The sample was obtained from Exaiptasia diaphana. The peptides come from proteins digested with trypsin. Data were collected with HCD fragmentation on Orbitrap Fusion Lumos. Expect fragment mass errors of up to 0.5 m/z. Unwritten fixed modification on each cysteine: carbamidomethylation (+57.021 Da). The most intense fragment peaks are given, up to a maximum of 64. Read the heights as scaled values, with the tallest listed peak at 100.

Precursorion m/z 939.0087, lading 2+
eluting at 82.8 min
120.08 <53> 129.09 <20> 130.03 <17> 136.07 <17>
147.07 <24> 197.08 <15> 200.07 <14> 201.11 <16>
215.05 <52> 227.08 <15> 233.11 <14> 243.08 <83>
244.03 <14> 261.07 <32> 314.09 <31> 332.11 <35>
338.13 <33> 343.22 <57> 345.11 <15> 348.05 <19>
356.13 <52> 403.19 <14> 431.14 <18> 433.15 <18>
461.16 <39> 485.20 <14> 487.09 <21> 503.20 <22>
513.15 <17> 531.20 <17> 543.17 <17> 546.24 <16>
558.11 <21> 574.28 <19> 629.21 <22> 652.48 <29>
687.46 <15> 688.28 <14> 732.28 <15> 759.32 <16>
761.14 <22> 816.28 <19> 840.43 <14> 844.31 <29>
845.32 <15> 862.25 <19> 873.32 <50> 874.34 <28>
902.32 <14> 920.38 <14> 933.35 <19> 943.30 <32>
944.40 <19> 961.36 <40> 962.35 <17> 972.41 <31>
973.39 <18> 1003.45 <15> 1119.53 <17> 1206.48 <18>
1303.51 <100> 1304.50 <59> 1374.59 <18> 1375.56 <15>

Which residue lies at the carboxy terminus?
K = lysine.

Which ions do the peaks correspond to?
147.07 y1
343.22 y3
543.17 y5
759.32 y7
816.28 y8
873.32 y9
972.41 y10
1119.53 y11
1206.48 y12
1303.51 y13
652.48 y13^2+
1374.59 y14
243.08 b2
356.13 b3
503.20 b4
574.28 b5
129.09 y1-H2O
338.13 b3-H2O
485.20 b4-H2O
215.05 a2
546.24 a5
120.08 F immonium
874.34 y9 M+1
973.39 y10 M+1
1304.50 y13 M+1
1375.56 y14 M+1

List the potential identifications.
- EILFAPSFVGGTDTVPVK | 99%

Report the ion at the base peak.
That peak, m/z 1303.51, is y13: the last 13 residues (PSFVGGTDTVPVK), charge 1+.

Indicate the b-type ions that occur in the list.
b2, b3, b4 and b5.

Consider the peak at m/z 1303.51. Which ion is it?
Ion y13 is the peak at m/z 1303.51: the last 13 residues (PSFVGGTDTVPVK), charge 1+.

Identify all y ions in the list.
y1, y3, y5, y7, y8, y9, y10, y11, y12, y13 and y14.